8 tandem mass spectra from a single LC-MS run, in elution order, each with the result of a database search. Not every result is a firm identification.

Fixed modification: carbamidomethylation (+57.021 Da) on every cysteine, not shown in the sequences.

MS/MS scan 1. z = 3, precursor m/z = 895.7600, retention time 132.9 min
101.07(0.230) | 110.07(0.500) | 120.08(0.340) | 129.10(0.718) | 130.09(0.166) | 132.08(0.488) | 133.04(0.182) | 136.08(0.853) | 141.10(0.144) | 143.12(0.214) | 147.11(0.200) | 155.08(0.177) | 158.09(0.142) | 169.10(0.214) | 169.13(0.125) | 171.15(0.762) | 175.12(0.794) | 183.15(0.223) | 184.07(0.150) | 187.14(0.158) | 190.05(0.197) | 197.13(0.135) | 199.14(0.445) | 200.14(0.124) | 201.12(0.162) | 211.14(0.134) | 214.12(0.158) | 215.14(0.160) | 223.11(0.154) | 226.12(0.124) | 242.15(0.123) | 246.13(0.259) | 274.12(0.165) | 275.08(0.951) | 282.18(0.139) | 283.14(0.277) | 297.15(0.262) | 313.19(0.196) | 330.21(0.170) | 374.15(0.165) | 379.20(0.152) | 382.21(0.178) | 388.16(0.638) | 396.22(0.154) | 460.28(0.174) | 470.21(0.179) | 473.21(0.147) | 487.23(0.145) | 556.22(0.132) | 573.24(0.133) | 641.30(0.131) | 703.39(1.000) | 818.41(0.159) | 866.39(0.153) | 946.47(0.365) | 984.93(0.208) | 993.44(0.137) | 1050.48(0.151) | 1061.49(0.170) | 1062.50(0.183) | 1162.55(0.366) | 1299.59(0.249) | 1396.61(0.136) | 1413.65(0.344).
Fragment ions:
  175.12 y1
  460.28 y4
  703.39 y6
  818.41 y7
  946.47 y8
  1061.49 y9
  1162.55 y10
  1299.59 y11
  1413.65 y12
  993.44 y18++
  199.14 b2
  313.19 b3
  473.21 b4
  158.09 y1-NH3
  641.30 y11-H2O++
  1396.61 y12-NH3
  984.93 y18-NH3++
  171.15 a2
  275.08 internal GCG
  374.15 internal VNC
  388.16 internal NCL
  487.23 internal VNCL
  101.07 imm Q
  110.07 imm H
  133.04 imm C(cam)
  1062.50 y9 iso1
Possible identities:
* VVNCLIGCGANINHTDQDGWTALR isolated at M+1 (prob. 85%)
* something else (prob. 15%)
Observed mass: 2684.258 Da (M+1 peak)
Residues the ladder does not order: G7-I12, G19-W20, T21-L23

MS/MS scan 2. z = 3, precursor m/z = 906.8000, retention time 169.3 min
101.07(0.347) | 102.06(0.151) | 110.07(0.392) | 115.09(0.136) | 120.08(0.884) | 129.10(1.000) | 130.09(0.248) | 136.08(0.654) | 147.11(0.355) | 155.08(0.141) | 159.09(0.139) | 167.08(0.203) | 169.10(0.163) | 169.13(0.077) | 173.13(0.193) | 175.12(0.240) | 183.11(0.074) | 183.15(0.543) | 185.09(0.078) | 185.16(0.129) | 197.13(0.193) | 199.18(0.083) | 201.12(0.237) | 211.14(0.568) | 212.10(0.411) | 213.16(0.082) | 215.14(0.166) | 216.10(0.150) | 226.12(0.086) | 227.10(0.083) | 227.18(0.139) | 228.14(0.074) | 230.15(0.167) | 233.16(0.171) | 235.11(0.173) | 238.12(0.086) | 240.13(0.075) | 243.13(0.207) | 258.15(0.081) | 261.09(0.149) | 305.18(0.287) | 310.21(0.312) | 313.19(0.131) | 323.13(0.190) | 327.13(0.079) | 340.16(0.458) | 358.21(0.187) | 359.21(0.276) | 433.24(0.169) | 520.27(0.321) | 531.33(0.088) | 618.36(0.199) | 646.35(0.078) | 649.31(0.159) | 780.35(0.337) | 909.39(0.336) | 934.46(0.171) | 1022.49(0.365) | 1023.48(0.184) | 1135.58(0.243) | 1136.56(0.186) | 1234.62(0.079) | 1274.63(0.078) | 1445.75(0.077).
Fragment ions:
  147.11 y1
  305.18 y3
  433.24 y5
  520.27 y6
  649.31 y7
  780.35 y8
  909.39 y9
  1022.49 y10
  1135.58 y11
  1234.62 y12
  230.15 b2
  358.21 b3
  618.36 b5
  934.46 b8
  129.10 y1-H2O
  130.09 y1-NH3
  201.12 y2-NH3
  216.10 internal SGA
  310.21 internal PLV
  340.16 internal PNQ
  101.07 imm Q
  102.06 imm E
  120.08 imm F
Possible identities:
* TKQFIDSNPNQPLVILEMESGASAK isolated at M+1 (prob. 90%)
Observed mass: 2717.378 Da (M+1 peak)
Residues the ladder does not order: T1-K2, F4-I5, D6-N8, P9-L13, G21-A22, S23-A24

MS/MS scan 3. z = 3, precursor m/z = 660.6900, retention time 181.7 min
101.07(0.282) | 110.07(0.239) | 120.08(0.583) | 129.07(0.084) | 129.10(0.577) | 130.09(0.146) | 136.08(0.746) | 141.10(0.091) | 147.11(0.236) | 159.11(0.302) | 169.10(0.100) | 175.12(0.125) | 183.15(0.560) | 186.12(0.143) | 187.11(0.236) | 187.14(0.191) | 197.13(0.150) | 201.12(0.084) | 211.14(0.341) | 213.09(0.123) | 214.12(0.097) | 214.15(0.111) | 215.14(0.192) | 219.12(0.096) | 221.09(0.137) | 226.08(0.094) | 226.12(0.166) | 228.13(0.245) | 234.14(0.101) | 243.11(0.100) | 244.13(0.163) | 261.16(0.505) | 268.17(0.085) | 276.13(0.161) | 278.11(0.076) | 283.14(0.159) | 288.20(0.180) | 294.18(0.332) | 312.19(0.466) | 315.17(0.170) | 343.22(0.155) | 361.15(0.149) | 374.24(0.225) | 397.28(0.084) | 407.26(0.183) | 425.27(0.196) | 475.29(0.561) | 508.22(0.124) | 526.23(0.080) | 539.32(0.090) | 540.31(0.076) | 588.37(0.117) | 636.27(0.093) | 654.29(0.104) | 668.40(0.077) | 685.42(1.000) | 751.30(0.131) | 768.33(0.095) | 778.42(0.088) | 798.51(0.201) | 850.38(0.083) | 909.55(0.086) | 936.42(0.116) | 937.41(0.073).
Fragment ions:
  147.11 y1
  261.16 y2
  374.24 y3
  475.29 y4
  588.37 y5
  685.42 y6
  343.22 y6++
  798.51 y7
  221.09 b2
  278.11 b3
  526.23 b5
  654.29 b6
  768.33 b7
  129.10 y1-H2O
  130.09 y1-NH3
  244.13 y2-NH3
  668.40 y6-NH3
  909.55 y8-NH3
  361.15 b4-H2O
  508.22 b5-H2O
  636.27 b6-H2O
  751.30 b7-NH3
  850.38 b8-NH3
  936.42 b9-H2O
  937.41 b9-NH3
  159.11 internal VS-CO
  169.10 internal VS-H2O
  183.15 internal LP-CO
  186.12 internal NV-CO
  187.11 internal VS
  187.14 internal IT-CO
  197.13 internal IT-H2O
  211.14 internal LP
  214.12 internal NV
  215.14 internal IT
  228.13 internal VQ
  243.11 internal QN
  276.13 internal FQ
  294.18 internal PIT-H2O
  312.19 internal PIT
  315.17 internal SVQ
  425.27 internal LPIT
  539.32 internal PITLN
  101.07 imm Q
  120.08 imm F
  136.08 imm Y
Possible identities:
* YGGTFQNVSVQLPITLNK isolated at M+1 (prob. 80%)
* YGGTFQNVSVQ(+0.98)LPITLNK (prob. 10%)
Observed mass: 1979.048 Da (M+1 peak)

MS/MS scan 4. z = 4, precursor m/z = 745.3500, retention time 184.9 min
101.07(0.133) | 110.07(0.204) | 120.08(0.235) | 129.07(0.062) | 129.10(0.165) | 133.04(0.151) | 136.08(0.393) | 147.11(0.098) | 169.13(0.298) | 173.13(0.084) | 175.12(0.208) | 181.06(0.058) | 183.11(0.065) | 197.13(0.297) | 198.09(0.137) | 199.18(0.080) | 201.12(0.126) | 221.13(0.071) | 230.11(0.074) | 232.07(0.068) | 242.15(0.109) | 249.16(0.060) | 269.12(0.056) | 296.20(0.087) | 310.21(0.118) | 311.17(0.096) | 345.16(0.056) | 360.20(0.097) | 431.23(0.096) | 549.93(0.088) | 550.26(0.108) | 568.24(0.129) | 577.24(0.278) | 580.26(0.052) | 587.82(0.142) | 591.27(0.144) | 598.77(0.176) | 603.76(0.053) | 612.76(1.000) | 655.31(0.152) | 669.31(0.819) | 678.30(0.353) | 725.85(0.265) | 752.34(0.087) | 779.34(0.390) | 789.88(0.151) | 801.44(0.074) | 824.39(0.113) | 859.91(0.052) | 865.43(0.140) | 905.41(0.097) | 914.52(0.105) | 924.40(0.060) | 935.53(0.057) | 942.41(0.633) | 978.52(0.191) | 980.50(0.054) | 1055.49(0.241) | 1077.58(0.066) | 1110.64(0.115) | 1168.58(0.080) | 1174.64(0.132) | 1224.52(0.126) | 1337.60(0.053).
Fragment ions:
  175.12 y1
  360.20 y3
  431.23 y4
  591.27 y5
  678.30 y6
  779.34 y7
  942.41 y8
  1055.49 y9
  1168.58 y10
  577.24 b10++
  1224.52 b11
  612.76 b11++
  1337.60 b12
  669.31 b12++
  725.85 b13++
  789.88 b14++
  580.26 b15+++
  905.41 b16++
  924.40 y8-H2O
  568.24 b10-H2O++
  603.76 b11-H2O++
  129.07 internal GA
  232.07 internal CA
  242.15 internal LQ
  345.16 internal CAL
  101.07 imm Q
  110.07 imm H
  133.04 imm C(cam)
  136.08 imm Y
Possible identities:
* HDDRLNEESGALLQCALLYTSCAGQR isolated at M+1 (prob. 90%)
Observed mass: 2977.371 Da (M+1 peak)
Residues the ladder does not order: H1-G10, G24-Q25

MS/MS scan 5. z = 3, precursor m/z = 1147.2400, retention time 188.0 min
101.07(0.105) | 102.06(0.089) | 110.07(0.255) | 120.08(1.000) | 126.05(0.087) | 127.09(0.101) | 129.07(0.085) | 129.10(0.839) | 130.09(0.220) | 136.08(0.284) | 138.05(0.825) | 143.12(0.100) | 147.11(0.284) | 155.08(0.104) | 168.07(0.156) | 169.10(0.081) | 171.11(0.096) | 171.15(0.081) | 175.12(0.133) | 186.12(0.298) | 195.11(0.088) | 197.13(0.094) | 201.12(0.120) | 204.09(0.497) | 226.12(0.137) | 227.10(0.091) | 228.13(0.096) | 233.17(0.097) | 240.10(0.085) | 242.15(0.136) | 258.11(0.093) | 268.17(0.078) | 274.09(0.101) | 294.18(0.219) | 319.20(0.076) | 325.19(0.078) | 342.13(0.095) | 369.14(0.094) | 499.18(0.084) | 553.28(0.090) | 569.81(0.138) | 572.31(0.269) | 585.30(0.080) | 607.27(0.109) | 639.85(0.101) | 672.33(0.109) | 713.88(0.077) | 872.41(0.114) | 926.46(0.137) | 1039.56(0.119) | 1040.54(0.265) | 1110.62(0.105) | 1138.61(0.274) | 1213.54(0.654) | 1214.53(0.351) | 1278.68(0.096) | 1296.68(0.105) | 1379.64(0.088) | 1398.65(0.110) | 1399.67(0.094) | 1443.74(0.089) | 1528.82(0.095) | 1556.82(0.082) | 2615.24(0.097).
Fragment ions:
  147.11 y1
  294.18 y2
  585.30 y5
  672.33 y6
  872.41 y8
  1213.54 y11
  607.27 y11++
  1398.65 y13
  201.12 b2
  572.31 b6
  926.46 b9
  1039.56 b10
  1138.61 b11
  569.81 b11++
  1296.68 b13
  1443.74 b14
  1556.82 b15
  129.10 y1-H2O
  130.09 y1-NH3
  1278.68 b13-H2O
  639.85 b13-H2O++
  1110.62 a11
  101.07 imm Q
  102.06 imm E
  120.08 imm F
Possible identities:
* LSGSARPQELVGTFIQQ(+0.98)EVGKPEDEASGSFFK (prob. 40%)
* LSGSARPQELVGTFIQ(+0.98)QEVGKPEDEASGSFFK (prob. 35%)
* LSGSARPQELVGTFIQQEVGKPEDEASGSFFK isolated at M+1 (prob. 15%)
Observed mass: 3438.698 Da

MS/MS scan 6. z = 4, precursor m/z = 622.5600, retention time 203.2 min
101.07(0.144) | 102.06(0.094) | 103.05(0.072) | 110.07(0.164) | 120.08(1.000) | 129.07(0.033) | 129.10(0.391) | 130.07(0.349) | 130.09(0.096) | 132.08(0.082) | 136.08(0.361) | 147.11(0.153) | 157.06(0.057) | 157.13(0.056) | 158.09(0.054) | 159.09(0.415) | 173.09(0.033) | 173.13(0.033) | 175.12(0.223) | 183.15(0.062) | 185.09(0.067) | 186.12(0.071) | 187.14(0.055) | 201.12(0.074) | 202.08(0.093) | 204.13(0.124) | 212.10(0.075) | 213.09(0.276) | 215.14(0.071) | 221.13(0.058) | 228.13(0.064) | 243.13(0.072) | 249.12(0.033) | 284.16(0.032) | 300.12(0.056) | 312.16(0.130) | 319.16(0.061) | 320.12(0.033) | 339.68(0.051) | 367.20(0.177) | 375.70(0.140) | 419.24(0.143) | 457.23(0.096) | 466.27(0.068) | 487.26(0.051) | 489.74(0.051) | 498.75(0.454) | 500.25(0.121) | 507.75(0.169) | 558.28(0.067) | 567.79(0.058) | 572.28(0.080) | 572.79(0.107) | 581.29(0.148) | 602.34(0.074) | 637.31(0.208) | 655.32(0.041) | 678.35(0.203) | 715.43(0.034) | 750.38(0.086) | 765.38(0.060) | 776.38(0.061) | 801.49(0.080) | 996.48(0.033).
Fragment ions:
  147.11 y1
  204.13 y2
  367.20 y3
  466.27 y4
  581.29 y5
  678.35 y6
  339.68 y6++
  765.38 y7
  500.25 b4
  637.31 b5
  319.16 b5++
  750.38 b6
  375.70 b6++
  457.23 b7++
  507.75 b8++
  129.10 y1-H2O
  130.09 y1-NH3
  186.12 y2-H2O
  996.48 b8-H2O
  498.75 b8-H2O++
  572.28 b9-H2O++
  102.06 a1
  185.09 internal SP
  213.09 internal PD
  221.13 internal TF-CO
  228.13 internal VQ
  249.12 internal TF
  300.12 internal SPD
  312.16 internal PDV
  101.07 imm Q
  110.07 imm H
  120.08 imm F
  136.08 imm Y
  159.09 imm W
Possible identities:
* ERVDHLYTFFVQWSPDVYGK isolated at M+1 (prob. 90%)
Observed mass: 2486.211 Da (M+1 peak)
Residues the ladder does not order: E1-D4, F9-W13

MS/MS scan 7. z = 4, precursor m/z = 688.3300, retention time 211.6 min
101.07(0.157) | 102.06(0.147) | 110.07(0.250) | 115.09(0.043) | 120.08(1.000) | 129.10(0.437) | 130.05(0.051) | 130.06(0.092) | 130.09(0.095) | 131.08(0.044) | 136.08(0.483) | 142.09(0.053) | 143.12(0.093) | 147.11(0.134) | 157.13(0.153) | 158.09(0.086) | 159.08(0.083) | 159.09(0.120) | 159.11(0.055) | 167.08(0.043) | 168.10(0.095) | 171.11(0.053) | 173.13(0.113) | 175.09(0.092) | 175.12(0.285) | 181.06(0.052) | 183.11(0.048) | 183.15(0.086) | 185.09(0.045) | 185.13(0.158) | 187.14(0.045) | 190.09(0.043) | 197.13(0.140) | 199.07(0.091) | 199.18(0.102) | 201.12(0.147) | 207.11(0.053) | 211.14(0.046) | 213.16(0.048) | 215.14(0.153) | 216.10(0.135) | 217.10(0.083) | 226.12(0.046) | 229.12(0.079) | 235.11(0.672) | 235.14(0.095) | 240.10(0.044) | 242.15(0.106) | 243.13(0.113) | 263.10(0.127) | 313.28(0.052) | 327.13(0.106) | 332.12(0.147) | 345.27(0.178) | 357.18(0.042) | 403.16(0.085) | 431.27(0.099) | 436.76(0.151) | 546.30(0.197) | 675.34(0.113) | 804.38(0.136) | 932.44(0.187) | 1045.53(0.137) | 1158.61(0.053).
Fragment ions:
  147.11 y1
  431.27 y3
  546.30 y4
  675.34 y5
  804.38 y6
  932.44 y7
  1045.53 y8
  1158.61 y9
  263.10 b2
  129.10 y1-H2O
  130.09 y1-NH3
  332.12 b3-H2O
  403.16 b4-H2O
  235.11 a2
  357.18 internal LQD
  101.07 imm Q
  102.06 imm E
  120.08 imm F
Possible identities:
* DFSALESQLQDTQELLQEEN(+0.98)RQK (prob. 80%)
* DFSALESQLQDTQELLQEENRQ(+0.98)K (prob. 5%)
Same sequence; the site is what is uncertain.
Observed mass: 2749.291 Da

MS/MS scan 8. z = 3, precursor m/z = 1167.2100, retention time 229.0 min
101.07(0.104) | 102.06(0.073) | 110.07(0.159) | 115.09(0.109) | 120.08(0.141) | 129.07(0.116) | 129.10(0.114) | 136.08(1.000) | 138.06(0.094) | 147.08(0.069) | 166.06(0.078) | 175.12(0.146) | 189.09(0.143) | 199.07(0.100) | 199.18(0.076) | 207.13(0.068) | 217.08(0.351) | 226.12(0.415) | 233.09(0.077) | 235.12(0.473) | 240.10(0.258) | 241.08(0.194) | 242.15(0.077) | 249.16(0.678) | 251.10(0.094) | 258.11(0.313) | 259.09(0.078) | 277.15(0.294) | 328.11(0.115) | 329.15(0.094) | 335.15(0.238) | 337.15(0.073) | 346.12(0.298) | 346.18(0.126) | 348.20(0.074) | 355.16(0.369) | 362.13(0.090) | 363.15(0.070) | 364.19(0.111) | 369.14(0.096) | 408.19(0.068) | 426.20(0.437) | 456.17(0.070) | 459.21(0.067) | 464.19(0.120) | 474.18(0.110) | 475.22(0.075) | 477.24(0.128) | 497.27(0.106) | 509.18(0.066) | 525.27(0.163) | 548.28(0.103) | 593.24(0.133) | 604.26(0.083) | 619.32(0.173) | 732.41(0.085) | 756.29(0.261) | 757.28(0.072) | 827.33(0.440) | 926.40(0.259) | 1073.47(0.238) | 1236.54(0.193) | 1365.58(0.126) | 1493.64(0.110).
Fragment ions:
  175.12 y1
  335.15 y2
  464.19 y3
  593.24 y4
  756.29 y5
  827.33 y6
  926.40 y7
  1073.47 y8
  1236.54 y9
  1365.58 y10
  1493.64 y11
  277.15 b2
  364.19 b3
  346.18 b3-H2O
  475.22 b4-H2O
  604.26 b5-H2O
  249.16 a2
  189.09 internal SE-CO
  199.07 internal SE-H2O
  207.13 internal PH-CO
  217.08 internal SE
  226.12 internal QP
  233.09 internal YS-H2O
  235.12 internal PH
  240.10 internal EQ-H2O
  241.08 internal EE-H2O
  242.15 internal LQ
  251.10 internal YS
  258.11 internal EQ
  259.09 internal EE
  328.11 internal SEE-H2O
  329.15 internal QEA
  337.15 internal EQP-H2O
  346.12 internal SEE
  348.20 internal PHL
  355.16 internal EQP
  426.20 internal PQEA
  474.18 internal SEEQ
  477.24 internal PHLE
  509.18 internal YSEE
  525.27 internal PQEAV
  548.28 internal PHLEA
  619.32 internal PHLEAA
  101.07 imm Q
  102.06 imm E
  110.07 imm H
  120.08 imm F
  136.08 imm Y
Possible identities:
* LYSEEQPQEAVPHLEAALQEYFVAYEECR isolated at M+1 (prob. 85%)
* something else (prob. 15%)
Observed mass: 3498.608 Da (M+1 peak)
Residues the ladder does not order: L1-Y2, E4-L18

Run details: The material is from Homo sapiens. The sample: strain: HUVEC (primary human umbilical vein endothelial cells); material: endothelial cells; treatment: interleukin 1-beta; extract: cytoplasmic fraction; method: Q Exactive, data-dependent acquisition, label-free. Digestion: trypsin. Fragmentation = HCD.